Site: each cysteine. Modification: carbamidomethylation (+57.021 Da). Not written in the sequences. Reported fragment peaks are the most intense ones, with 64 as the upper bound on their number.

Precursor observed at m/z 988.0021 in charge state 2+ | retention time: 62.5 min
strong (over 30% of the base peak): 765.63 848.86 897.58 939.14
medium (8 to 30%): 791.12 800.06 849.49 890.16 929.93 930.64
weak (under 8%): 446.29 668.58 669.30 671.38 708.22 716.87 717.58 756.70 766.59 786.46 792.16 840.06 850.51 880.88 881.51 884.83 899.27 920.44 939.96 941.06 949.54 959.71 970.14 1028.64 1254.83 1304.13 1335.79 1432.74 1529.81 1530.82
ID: T(+79.97)PS(+79.97)PPPPILEDIILGKK
Estimated confidence: very high, 99%
Modified residues: phosphorylation on T1 and phosphorylation on S3 | Elemental formula: C85H145N19O30P2 | Intensity explained: 75% | Bonds covered: 6 of 16 | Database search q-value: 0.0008 | Organism: Mus musculus
Assignments: y7 (786.46), y12 (1335.79), y13++ (716.87), y14 (1529.81), y14++ (765.63), y16++ (897.58), b13 (1530.82), y15-H3PO4++ (800.06), y15-H2O++ (840.06), b8-H3PO4 (849.49), b13-H3PO4 (1432.74), y15++ or y16-H3PO4++ (848.86), parent-H3PO4++ (939.14), b8-H3PO4 13C (850.51)

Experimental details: Organism of origin: Mus musculus. The sample: run type: fraction series; material: testis; extract: phosphopeptides, SCX-IMAC enrichment; fraction: 4. The proteins underwent trypsin digestion. The instrument was LTQ Orbitrap, and the fragmentation method was CID. Low-resolution MS/MS; allow 0.5 m/z on fragment masses.